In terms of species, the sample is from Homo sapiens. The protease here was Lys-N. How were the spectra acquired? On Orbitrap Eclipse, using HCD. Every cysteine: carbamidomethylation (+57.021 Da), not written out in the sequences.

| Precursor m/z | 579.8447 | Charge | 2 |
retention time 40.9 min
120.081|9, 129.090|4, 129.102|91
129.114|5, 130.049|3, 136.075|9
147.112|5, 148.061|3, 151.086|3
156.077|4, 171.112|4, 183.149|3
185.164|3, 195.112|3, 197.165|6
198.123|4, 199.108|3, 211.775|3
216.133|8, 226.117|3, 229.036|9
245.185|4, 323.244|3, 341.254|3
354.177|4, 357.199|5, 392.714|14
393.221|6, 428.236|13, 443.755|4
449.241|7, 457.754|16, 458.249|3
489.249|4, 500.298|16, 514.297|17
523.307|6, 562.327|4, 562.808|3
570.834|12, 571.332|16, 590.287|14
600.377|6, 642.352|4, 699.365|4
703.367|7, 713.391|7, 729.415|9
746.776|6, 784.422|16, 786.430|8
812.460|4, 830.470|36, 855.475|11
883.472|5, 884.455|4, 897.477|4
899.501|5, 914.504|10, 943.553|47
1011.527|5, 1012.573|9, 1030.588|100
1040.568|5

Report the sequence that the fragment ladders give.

The precursor at m/z 579.8447, charge 2+, has a neutral mass of 1157.675 Da.

Stepping through the y ions from the C-terminus, beginning from water plus a proton (19.018):
y2 245.185: +226.167 = a mass that would fit L/I + L/I
y(n) 600.377: +355.192 = an unread stretch
y(n) 729.415: +129.038 = E
y(n) 830.470: +101.055 = T
y(n) 943.553: +113.083 = L/I
y(n) 1030.588: +87.035 = S
Spacing between the final y ion and MH+: 128.09 = K

b ions, from the N-terminus, starting at a proton (1.007):
b2 216.133: +215.126 = a gap, perhaps K + S
b(n) 914.504: +698.371 = an unread stretch
End of the b ladder to MH+ - H2O: 226.17 = a mass that would fit L/I + L/I

Result: KSLTE<gap 355.192><gap 226.167>, incomplete where a mass is shown. L is written for L/I.

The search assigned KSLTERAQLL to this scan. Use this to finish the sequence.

355.192: RAQ, 355.197 by calculation
226.167: LL, 226.168 by calculation
The whole peptide comes to 1157.677 Da, against 1157.675 measured.

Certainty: 0.99
Peak labels: 129.114 R immonium, 198.123 b2-18, 199.108 b2-17, 216.133 b2, 245.185 y2, 449.241 b8-17(2+), 457.754 b8(2+), 514.297 b9(2+), 570.834 precursor-18(2+), 571.332 precursor-17(2+), 600.377 y5, 729.415 y6, 812.460 y7-18, 830.470 y7, 897.477 b8-17, 914.504 b8, 943.553 y8, 1012.573 y9-18, 1030.588 y9